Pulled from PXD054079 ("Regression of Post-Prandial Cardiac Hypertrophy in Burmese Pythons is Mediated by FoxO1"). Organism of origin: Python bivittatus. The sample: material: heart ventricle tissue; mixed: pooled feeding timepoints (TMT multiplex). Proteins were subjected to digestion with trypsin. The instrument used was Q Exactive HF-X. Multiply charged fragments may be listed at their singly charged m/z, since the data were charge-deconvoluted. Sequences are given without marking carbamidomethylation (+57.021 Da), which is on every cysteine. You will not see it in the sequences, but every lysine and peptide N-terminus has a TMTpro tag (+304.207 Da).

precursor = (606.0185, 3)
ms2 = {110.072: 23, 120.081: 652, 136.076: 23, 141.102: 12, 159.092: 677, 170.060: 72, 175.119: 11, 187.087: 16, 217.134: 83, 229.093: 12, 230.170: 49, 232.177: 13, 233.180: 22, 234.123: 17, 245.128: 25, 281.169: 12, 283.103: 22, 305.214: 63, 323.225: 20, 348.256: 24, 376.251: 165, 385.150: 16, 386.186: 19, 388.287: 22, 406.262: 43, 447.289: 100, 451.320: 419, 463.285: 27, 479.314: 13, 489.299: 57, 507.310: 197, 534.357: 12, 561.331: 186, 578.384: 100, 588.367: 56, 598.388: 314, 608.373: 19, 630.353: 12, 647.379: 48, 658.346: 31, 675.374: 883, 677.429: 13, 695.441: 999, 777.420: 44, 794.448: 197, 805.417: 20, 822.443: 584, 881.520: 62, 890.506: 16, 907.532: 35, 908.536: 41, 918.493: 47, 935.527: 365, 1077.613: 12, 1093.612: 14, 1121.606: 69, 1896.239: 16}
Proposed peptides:
1. AANNFLWPFK | 0.99
PTMs: only the fixed ones
Monoisotopic mass: 1815.0329 Da
Explained intensity: 85%
Backbone bonds with an ion: 9 of 9
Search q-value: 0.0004
Species: Python bivittatus
Neutral mass: 1815.034 Da
Fragment ions: y3 695.441; b4 675.374; imm(W) 159.092; imm(F) 120.081; b5 822.443; y1 451.320; b6 935.527; y2 598.388; a5 794.448; b3 561.331; b1 376.251; b2 447.289; internal PF-CO 217.134; b7 1121.606; whole tag 305.214; y4 881.520; a4 647.379; b6-NH3 918.493; a6 907.532; b4-NH3 658.346; internal PF 245.128; a1 348.256; b5-NH3 805.417; a7 1093.612; y3-H2O 677.429; internal NN 229.093